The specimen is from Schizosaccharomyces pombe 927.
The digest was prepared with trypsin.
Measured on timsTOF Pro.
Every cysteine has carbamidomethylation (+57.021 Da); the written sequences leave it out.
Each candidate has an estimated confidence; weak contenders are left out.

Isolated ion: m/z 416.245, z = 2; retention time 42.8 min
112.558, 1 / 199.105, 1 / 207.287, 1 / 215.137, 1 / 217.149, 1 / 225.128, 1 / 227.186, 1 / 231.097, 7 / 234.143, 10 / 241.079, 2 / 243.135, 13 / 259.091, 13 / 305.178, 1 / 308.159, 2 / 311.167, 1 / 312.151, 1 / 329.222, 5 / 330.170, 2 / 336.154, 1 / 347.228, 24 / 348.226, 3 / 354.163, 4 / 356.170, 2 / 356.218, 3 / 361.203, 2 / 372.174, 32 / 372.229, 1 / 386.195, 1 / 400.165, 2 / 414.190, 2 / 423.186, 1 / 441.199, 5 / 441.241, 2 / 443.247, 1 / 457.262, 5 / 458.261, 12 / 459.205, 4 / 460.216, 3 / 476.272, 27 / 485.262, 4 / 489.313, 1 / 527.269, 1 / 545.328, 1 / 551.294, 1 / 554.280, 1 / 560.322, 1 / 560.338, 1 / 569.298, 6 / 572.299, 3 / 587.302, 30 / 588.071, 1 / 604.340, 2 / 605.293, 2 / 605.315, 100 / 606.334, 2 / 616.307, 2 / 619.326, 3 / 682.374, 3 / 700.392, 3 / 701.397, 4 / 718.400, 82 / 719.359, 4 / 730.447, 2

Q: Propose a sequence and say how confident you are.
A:
#1 IIEELSK (0.95)

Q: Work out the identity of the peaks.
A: 234.143 y2, 347.228 y3, 476.272 y4, 605.315 y5, 718.400 y6, 356.218 b3, 485.262 b4, 329.222 y3-H2O, 458.261 y4-H2O, 587.302 y5-H2O, 700.392 y6-H2O, 215.137 internal IE-CO, 231.097 internal EE-CO, 243.135 internal IE, 259.091 internal EE, 372.174 internal IEE

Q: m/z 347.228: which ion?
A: The ion y3 accounts for m/z 347.228: the last 3 residues (LSK), charge 1+.

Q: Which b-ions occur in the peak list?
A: b3 and b4.

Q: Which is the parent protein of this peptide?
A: GTP-binding protein rho1 (rho1, Q09914), residues 128 to 134; it is shared, with other genes numbering 1.